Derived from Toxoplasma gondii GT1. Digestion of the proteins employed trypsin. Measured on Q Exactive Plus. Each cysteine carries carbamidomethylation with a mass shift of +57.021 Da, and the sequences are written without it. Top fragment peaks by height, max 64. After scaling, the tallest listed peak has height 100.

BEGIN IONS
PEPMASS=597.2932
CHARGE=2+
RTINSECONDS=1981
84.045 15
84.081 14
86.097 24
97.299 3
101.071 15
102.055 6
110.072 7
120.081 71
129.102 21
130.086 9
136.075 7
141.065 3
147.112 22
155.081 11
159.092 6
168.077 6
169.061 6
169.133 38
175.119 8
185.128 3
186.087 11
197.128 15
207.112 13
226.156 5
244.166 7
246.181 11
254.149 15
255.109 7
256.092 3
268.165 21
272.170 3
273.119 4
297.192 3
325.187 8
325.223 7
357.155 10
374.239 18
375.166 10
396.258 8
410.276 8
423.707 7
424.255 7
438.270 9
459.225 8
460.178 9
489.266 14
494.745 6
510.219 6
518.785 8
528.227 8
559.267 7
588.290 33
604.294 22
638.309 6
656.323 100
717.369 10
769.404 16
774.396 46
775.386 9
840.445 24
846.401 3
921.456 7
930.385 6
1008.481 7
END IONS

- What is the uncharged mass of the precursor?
  By the relation M = (m/z − 1.00728) × 2, M is 1192.572 Da.

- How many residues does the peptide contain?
  12 residues long.

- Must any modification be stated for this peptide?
  No modifications to list.

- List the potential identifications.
  QGSFGLDDGAVK (very high, 99%)

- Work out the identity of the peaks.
  imm. Q-NH3 at 84.045 | imm. K-NH3 at 84.081 | imm. L/I at 86.097 | a1 at 101.071 | imm. F at 120.081 | y1-H2O at 129.102 | y1-NH3 at 130.086 | y1 at 147.112 | b2-H2O at 168.077 | b2-NH3 at 169.061 | b2 at 186.087 | y2 at 246.181 | b3-H2O at 255.109 | b3-NH3 at 256.092 | b3 at 273.119 | y4 at 374.239 | b5-NH3 at 460.178 | y5 at 489.266 | p-H2O^2+ at 588.290 | y6 at 604.294 | y7 at 717.369 | y8 at 774.396 | y9 at 921.456 | b10-H2O at 930.385
Likely also present: VGPVALPPDAEK (2+), giving b3 at 254.149 | b5 at 424.255 | y5 at 559.267 | y6 at 656.323 | y7 at 769.404 | y8 at 840.445